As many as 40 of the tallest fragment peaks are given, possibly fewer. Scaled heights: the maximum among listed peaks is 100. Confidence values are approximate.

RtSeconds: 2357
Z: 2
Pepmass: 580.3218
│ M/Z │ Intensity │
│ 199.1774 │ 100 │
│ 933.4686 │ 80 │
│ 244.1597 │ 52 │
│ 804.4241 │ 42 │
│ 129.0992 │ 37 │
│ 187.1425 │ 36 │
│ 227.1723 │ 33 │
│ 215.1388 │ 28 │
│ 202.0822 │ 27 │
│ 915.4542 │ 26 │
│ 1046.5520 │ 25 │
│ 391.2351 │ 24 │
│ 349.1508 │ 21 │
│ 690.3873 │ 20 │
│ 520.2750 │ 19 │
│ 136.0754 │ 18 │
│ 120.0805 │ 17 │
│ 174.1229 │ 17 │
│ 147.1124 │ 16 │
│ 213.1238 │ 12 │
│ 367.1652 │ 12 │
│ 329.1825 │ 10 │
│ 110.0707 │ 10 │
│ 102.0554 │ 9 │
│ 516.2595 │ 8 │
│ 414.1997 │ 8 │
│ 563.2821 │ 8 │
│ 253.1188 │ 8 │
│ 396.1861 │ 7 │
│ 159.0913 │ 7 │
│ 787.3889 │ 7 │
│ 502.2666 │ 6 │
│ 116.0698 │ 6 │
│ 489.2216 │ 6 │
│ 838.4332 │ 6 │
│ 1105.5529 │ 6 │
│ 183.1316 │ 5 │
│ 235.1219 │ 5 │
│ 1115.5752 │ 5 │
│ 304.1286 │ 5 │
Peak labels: {"y1": 147.11, "y3": 391.24, "y4": 520.28, "y6": 690.39, "y7": 804.42, "y8": 933.47, "y9": 1046.55, "b2": 227.17, "y4-H2O": 502.27, "y7-NH3": 787.39, "y8-H2O": 915.45, "a2": 199.18, "int. LENG": 414.20, "imm. E": 102.06, "imm. F": 120.08}
Leading candidate: LLENGIEFPK - 99%
Modified residues: none | Elemental formula: C54H86N12O16 | Theoretical neutral mass: 1158.6285 Da | Precursor mass error: +0.5 ppm | Cleavages seen: 7 of 9 | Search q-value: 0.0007 | Measured neutral mass: 1158.629 Da

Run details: The proteins had been digested by trypsin.